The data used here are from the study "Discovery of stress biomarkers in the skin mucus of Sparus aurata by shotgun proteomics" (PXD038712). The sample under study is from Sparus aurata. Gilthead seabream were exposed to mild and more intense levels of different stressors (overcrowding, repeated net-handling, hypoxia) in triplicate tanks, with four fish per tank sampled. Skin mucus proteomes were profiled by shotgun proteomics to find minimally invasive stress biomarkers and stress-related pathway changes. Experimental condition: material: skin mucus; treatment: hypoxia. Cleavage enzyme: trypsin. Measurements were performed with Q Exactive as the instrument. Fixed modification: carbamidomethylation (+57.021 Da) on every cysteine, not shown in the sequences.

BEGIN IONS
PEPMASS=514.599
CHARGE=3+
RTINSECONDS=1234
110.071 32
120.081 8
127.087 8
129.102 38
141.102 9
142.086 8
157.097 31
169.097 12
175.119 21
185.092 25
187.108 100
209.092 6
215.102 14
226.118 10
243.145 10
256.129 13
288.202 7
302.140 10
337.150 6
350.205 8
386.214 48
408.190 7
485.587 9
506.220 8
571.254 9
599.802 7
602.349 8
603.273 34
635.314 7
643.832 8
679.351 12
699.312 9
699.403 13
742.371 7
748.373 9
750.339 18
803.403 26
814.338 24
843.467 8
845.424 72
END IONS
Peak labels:
175.119	y1 +R
386.214	y4 +PGG
748.373	y7 +SFQ
845.424	y8 +P
643.832	y12^2
679.351	y13^2 +A
485.587	y14^3 +P
185.092	b2 +SP
256.129	b3 +A
599.802	y11-NH3^2
635.314	y12-NH3^2
157.097	a2
120.081	imm(F)
Leading candidate: SPAAQNKPSFQPGGR [highly likely, 90%]
Elemental formula: C66H104N22O21 | Intensity explained: 38% | Bonds covered: 7 of 14 | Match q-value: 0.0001 | Organism: Sparus aurata | Measured neutral mass: 1540.775 Da | Residues the ladder does not order: A4-K7, S9-Q11, P12-G14
Probable second peptide in the scan: DVDGAYM[Oxidation]NK, charge 2, m/z 514.72; its peaks: b2 215.102, y3 408.190, y4 571.254, y6 699.312, y7 814.338